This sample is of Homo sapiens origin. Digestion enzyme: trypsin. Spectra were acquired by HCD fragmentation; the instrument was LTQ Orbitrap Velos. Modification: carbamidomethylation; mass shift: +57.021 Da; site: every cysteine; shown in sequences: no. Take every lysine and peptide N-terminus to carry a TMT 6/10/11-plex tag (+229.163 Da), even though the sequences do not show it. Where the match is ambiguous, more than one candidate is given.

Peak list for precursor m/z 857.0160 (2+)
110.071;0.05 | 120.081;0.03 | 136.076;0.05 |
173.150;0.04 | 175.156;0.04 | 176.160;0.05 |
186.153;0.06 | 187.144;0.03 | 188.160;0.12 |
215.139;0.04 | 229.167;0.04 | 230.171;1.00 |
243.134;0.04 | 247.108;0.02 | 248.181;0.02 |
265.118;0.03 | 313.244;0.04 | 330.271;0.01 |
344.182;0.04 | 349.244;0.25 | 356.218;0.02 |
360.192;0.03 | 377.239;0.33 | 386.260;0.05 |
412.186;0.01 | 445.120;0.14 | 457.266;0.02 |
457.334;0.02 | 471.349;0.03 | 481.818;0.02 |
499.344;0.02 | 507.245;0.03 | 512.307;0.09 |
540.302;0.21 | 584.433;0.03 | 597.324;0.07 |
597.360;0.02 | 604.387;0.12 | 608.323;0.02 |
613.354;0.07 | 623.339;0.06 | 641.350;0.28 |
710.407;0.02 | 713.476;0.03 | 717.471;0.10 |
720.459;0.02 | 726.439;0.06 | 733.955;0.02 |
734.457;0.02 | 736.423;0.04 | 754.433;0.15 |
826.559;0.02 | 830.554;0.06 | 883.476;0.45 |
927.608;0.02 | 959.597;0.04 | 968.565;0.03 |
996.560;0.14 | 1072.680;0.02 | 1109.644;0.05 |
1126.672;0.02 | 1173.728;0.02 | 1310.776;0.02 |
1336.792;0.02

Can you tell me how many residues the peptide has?
10 residues long.

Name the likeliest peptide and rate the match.
1. FYTIEILKVE	99%

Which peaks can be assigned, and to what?
120.081 (immonium F), 136.076 (immonium Y), 187.144 (internal TI-CO), 215.139 (internal TI), 230.171 (intact tag), 243.134 (internal IE), 247.108 (internal YT-H2O), 265.118 (internal YT), 344.182 (internal TIE), 349.244 (a1), 356.218 (internal IEI), 377.239 (b1), 457.266 (internal TIEI), 457.334 (internal KV), 471.349 (internal LK), 507.245 (internal YTIE), 512.307 (a2), 540.302 (b2), 584.433 (internal ILK), 604.387 (y3), 613.354 (a3), 623.339 (b3-H2O), 641.350 (b3), 713.476 (internal EILK), 717.471 (y4), 726.439 (a4), 733.955 (b8++), 734.457 (b8++ M+1), 736.423 (b4-H2O), 754.433 (b4), 830.554 (y5), 883.476 (b5), 959.597 (y6), 968.565 (a6), 996.560 (b6), 1072.680 (y7), 1109.644 (b7), 1173.728 (y8), 1336.792 (y9)

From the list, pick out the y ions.
y3, y4, y5, y6, y7, y8 and y9.